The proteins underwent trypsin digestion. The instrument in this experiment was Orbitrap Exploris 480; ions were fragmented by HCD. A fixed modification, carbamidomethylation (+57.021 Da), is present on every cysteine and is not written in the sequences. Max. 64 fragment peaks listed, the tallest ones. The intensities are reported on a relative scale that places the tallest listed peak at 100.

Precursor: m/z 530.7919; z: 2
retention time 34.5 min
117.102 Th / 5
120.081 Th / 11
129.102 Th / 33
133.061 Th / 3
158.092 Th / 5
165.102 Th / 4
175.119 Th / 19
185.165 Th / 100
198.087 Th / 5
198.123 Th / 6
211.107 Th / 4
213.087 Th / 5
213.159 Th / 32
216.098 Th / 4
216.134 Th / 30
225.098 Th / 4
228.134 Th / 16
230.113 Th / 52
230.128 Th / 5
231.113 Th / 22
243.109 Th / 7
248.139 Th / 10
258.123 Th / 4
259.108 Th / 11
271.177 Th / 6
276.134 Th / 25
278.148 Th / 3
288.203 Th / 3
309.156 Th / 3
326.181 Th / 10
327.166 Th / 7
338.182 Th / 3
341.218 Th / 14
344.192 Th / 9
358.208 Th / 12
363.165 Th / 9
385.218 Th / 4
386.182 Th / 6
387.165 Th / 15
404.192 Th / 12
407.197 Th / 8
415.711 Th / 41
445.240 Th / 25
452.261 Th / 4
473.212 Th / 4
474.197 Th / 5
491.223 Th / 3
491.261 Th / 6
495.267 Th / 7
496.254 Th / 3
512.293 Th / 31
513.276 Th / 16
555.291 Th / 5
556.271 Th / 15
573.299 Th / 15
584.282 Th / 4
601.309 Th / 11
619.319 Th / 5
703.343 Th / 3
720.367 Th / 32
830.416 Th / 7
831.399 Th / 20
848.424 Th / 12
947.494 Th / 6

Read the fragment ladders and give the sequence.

The 2+ precursor at m/z 530.7919 corresponds to a neutral mass of 1059.569 Da.

y series from the C-terminal end, starting value H2O + H+ (19.018):
y1 133.061: +114.043 = N
y2 230.113: +97.052 = P
y3 358.208: +128.095 = K
y4 445.240: +87.032 = S
y5 573.299: +128.059 = Q
y6 720.367: +147.068 = F
y7 848.424: +128.057 = Q
y8 947.494: +99.070 = V
Whole peptide (MH+) minus the last y ion: 113.08 = L/I

The b series goes from the N-terminus, and its starting value is a proton (1.007):
b2 213.159: +212.152 = possibly L/I + V (order not shown)
b3 341.218: +128.059 = Q

With a calculated mass of 1059.571 Da, IVQFQSKPN is the matched peptide. The steps do not tell L from I, so the letters chosen there are not shown by the ladders.

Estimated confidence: 0.99
Fragment annotation:
mz,ion
185.165,a2
230.113,y2
415.711,y7-H2O++
720.367,y6
213.159,b2
216.134,int(SK)
276.134,int(QF)
445.240,y4
831.399,y7-NH3
228.134,int(VQ)
573.299,y5
556.271,y5-NH3
341.218,b3
848.424,y7
358.208,y3
404.192,int(QFQ)
120.081,Imm-F
326.181,int(QSK-H2O)
248.139,int(QF-CO)
363.165,int(FQS)
344.192,int(QSK)
830.416,y7-H2O
947.494,y8
491.261,int(FQSK)
198.123,int(SK-H2O)
555.291,y5-H2O
213.087,y2-NH3
198.087,int(QS-H2O)
216.098,int(QS)
703.343,y6-NH3
133.061,y1
491.223,int(QFQS)
278.148,y5-H2O++